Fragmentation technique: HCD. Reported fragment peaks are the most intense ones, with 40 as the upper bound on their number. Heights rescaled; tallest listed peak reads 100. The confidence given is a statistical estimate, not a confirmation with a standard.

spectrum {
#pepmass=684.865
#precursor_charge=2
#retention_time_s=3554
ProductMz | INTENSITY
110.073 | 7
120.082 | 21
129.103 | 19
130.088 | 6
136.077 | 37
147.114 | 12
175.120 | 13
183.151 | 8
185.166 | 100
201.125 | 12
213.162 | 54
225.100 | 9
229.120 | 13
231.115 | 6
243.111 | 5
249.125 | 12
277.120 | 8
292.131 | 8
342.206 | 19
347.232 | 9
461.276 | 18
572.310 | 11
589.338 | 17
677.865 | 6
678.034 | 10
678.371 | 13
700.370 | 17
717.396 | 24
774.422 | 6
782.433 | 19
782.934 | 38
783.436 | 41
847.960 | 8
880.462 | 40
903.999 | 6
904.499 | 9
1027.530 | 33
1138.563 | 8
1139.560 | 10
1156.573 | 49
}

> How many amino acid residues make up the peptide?
11 residues.

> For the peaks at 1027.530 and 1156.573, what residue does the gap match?
The gap amounts to 129.043; the matching residue is glutamate (E) at residue mass 129.043.

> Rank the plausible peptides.
LVEFYQQNSLK
Confidence in the match: 0.99

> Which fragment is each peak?
imm. F 120.082; y_1-H2O+ 129.103; y_1-NH3+ 130.088; imm. Y 136.077; y_1+ 147.114; a_2+ 185.166; int. SL 201.125; b_2+ 213.162; int. VE 229.120; int. QN 243.111; int. EF-CO 249.125; int. EF 277.120; int. YQ 292.131; b_3+ 342.206; y_3+ 347.232; y_4+ 461.276; y_5-NH3+ 572.310; y_5+ 589.338; y_6-NH3+ 700.370; y_6+ 717.396; y_7+ 880.462; y_8+ 1027.530; y_9-H2O+ 1138.563; y_9-H2O+ iso1 1139.560; y_9+ 1156.573

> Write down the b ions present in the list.
b2 and b3.